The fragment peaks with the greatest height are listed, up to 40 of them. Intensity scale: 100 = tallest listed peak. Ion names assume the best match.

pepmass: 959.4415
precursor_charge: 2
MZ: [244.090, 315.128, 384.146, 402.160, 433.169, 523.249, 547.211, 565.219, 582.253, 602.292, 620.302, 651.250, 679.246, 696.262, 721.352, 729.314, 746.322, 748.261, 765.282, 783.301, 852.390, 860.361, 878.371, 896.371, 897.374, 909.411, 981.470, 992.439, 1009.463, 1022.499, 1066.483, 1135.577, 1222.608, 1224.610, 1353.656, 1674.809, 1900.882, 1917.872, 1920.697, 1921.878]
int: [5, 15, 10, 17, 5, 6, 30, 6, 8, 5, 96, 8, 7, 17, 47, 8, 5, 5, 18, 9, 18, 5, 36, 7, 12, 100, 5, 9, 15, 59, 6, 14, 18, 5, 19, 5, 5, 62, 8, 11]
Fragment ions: 244.090 (b2+) | 315.128 (b3+) | 384.146 (b4-H2O+) | 402.160 (b4+) | 523.249 (y5+) | 547.211 (b5-H2O+) | 565.219 (b5+) | 602.292 (y6-H2O+) | 620.302 (y6+) | 696.262 (b6+) | 721.352 (y7+) | 765.282 (b7-H2O+) | 783.301 (b7+) | 852.390 (y8+) | 878.371 (b8-H2O+) | 896.371 (b8+) | 909.411 (y9+) | 981.470 (a9+) | 992.439 (b9-NH3+) | 1009.463 (b9+) | 1022.499 (y10+) | 1066.483 (b10+) | 1135.577 (y11+) | 1222.608 (y12+) | 1353.656 (y13+) | 1917.872 (parent+)
Proposed peptides:
#1 NEASYMSILGMTPGFGDK (prob. 99%)
Theoretical neutral mass: 1916.8648 Da
Precursor error: +1.9 ppm
Explained intensity: 87%
Backbone bonds with an ion: 12 of 17
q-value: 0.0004
From protein: Glutamate dehydrogenase 1, mitochondrial (Glud1, P26443)
Protein positions: 285-302
Cleavage: one end was not made by the enzyme
Order taken from the database: N1-E2, G14-K18

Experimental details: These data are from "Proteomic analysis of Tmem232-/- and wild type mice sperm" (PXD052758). Species sampled: Mus musculus. Conditions of this sample: material: sperm from caudal epididymis; time: 8 weeks old; multiplexed genotypes: Tmem232 knockout and wild type. Digest: trypsin. Tandem mass spectra were obtained on timsTOF Pro. These are deconvoluted peaks, so an ion of higher charge, the precursor included, can appear at its 1+ m/z.